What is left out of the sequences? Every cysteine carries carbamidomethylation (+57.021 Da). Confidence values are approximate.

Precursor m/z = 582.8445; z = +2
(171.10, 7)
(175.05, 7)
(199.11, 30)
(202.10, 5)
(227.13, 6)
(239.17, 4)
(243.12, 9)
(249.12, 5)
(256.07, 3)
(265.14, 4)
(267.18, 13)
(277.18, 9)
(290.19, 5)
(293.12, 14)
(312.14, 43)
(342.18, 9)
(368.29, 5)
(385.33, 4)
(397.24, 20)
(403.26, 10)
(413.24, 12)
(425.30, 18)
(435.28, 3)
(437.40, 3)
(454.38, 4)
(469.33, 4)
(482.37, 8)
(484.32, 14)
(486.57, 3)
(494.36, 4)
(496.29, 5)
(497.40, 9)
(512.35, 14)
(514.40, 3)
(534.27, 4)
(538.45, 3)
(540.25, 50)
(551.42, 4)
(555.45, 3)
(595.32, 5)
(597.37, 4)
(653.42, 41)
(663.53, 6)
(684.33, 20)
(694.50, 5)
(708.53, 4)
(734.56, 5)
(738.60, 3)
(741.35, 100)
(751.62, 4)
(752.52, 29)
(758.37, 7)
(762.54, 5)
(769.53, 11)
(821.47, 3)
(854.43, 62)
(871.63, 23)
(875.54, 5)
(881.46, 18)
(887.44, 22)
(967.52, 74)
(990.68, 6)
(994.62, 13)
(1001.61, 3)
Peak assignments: [(175.05, "y1 +R"), (290.19, "y2 +D"), (403.26, "y3 +L"), (540.25, "y4 +H"), (653.42, "y5 +L"), (752.52, "y6 +V"), (881.46, "y7 +E"), (994.62, "y8 +L"), (171.10, "b2 +AV"), (413.24, "b4 +LE"), (512.35, "b5 +V"), (762.54, "b7 +LH"), (875.54, "b8 +L"), (990.68, "b9 +D"), (267.18, "b3-NH3"), (494.36, "b5-H2O"), (484.32, "a5")]
Top candidate: AVLEVLHLDR
Confidence in the match: very strong, 99%
Mods: none; Precursor error: +7.0 ppm; Cleavages seen: 8 of 9; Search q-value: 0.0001; Neutral mass: 1163.674 Da; Residues whose order the peaks leave open: A1-V2

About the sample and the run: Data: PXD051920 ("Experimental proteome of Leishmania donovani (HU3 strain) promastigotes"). The biological material was derived from Leishmania donovani. Sample details: strain: HU3; material: promastigote cells; time: mid-logarithmic growth phase; medium: RPMI with 10% fetal bovine serum and hemin. Digestion enzyme: trypsin. The instrument was LTQ Orbitrap Velos. Low-resolution MS/MS; allow 0.5 m/z on fragment masses.